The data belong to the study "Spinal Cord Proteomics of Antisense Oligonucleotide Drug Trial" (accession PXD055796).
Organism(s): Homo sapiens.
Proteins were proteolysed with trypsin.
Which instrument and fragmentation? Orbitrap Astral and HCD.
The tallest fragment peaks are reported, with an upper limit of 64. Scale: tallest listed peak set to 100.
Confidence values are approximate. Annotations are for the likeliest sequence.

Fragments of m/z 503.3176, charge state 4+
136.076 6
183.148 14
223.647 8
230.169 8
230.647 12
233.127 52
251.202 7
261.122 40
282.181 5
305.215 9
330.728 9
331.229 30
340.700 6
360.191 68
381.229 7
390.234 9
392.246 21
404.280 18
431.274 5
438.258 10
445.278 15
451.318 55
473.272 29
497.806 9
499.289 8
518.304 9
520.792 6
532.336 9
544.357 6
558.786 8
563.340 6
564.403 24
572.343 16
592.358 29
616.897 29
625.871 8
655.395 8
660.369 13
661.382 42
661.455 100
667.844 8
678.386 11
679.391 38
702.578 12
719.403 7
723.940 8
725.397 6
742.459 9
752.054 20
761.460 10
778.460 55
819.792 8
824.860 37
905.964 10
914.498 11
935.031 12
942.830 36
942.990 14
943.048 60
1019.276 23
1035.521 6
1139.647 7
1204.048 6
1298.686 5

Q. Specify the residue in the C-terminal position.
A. K (lysine).

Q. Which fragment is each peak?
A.
451.318 → y1 +K(+304.21)
564.403 → y2 +L
661.455 → y3 +P
331.229 → y3 2+
616.897 → y8 2+
392.246 → b1 +(+304.21)-S
592.358 → b3 +SL
679.391 → b4 +S
778.460 → b5 +V
661.382 → b4-H2O
360.191 → internal-VPY
473.272 → internal-PYVI
572.343 → internal-PYVIV
136.076 → immonium Y
305.215 → whole tag

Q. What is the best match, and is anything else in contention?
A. {"(+304.21)-SSLSVPYVIVPLK(+304.21)": "confident"}

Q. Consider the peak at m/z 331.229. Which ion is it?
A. Assignment for m/z 331.229: y3 2+, i.e. the last 3 residues (PLK), charge 2+.

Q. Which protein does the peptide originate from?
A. Complement C3 (C3, P01024), residues 892 to 904.

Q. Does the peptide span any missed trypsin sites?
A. There are none.

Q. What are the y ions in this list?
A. y1, y2, y3 and y8.